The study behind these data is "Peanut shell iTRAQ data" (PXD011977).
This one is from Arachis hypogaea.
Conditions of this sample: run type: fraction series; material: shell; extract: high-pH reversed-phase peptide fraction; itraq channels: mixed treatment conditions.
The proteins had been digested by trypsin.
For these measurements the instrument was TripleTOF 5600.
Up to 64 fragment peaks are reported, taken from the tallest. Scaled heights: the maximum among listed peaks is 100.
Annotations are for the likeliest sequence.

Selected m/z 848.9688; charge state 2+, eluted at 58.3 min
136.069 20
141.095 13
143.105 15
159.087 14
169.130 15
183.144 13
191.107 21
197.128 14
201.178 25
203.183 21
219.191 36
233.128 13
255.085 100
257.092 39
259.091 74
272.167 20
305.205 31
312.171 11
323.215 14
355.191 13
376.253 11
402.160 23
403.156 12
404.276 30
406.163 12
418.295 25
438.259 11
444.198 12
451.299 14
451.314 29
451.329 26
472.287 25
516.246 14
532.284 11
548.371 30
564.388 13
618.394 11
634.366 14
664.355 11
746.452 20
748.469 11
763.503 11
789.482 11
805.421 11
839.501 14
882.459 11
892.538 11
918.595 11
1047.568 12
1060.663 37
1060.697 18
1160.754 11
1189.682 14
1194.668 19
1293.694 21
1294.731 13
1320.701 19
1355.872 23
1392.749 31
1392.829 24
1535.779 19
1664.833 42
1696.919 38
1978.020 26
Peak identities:
| m/z | ion |
|---|---|
| 272.167 | y2 |
| 404.276 | b1 |
| 472.287 | y4 |
| 805.421 | y7 |
| 892.538 | b5 |
| 1293.694 | y11 |
Matches:
  (itraq8)-VVFELFADTVPR: 90%
Chemical formula: C73[13C]7H125N18[15N]O21 | Monoisotopic mass: 1695.9503 Da | Precursor mass error: -16.0 ppm | Share of listed intensity explained: 9% | Neutral mass: 1695.923 Da